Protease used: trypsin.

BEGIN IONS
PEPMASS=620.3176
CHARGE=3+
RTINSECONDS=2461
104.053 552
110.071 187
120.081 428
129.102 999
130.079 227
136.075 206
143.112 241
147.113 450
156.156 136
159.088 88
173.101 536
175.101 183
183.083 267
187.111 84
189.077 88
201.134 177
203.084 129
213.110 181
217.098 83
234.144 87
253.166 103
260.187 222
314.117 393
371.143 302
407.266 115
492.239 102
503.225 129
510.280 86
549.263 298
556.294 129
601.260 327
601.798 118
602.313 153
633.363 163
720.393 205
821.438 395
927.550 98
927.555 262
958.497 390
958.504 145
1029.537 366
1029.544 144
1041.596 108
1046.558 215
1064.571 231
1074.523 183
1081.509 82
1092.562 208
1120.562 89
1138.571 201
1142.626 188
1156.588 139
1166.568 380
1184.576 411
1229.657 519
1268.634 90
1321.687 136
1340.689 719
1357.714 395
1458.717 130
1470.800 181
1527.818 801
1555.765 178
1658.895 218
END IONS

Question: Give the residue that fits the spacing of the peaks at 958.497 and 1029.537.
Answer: They sit 71.040 apart, and that matches alanine (A) (residue mass 71.037).

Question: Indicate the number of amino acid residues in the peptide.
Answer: A total of 17 residues.

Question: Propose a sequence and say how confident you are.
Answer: EAMGIQSLAHTSPEFIK
Estimated confidence: 99%
Next best: none close

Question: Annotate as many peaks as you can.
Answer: {"104.053": "immonium M", "110.071": "immonium H", "120.081": "immonium F", "129.102": "y1-H2O", "147.113": "y1", "203.084": "internal-AM", "314.117": "b3-H2O", "371.143": "b4-H2O", "407.266": "y3", "633.363": "y5", "720.393": "y6", "821.438": "y7", "958.497": "y8", "1029.537": "y9", "1142.626": "y10", "1229.657": "y11", "1340.689": "y12-NH3", "1357.714": "y12", "1470.800": "y13", "1527.818": "y14"}

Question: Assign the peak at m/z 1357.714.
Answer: m/z 1357.714 is labelled y12, which refers to the last 12 residues (QSLAHTSPEFIK), charge 1+.

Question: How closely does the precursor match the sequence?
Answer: Expected m/z 620.3171; deviation +0.8 ppm.

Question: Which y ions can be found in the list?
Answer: y1, y3, y5, y6, y7, y8, y9, y10, y11, y12, y13 and y14.